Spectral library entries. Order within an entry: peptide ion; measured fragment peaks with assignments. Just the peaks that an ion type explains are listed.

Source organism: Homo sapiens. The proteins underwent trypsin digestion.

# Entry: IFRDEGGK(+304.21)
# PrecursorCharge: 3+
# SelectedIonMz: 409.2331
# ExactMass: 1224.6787
mass	RelativeIntensity	assignment
102.055	14	E immonium
112.087	13	R-17 immonium
120.081	88	F immonium
233.165	21	a(2)
254.674	13	y(2)^2
261.158	6	b(2)
305.214	58	tag ion
419.204	54	int FRD
451.320	95	y(1)
508.341	29	y(2)
532.287	14	b(4)
548.246	27	int FRDE
565.363	32	y(3)
633.336	20	a(5)
661.329	7	b(5)
676.394	11	y(4)-18
694.407	7	y(4)
718.350	6	b(6)
809.432	13	y(5)
948.507	11	y(6)-17
965.534	25	y(6)
1094.592	10	y(7)-18
1112.602	100	y(7)
//
Match confidence: 0.99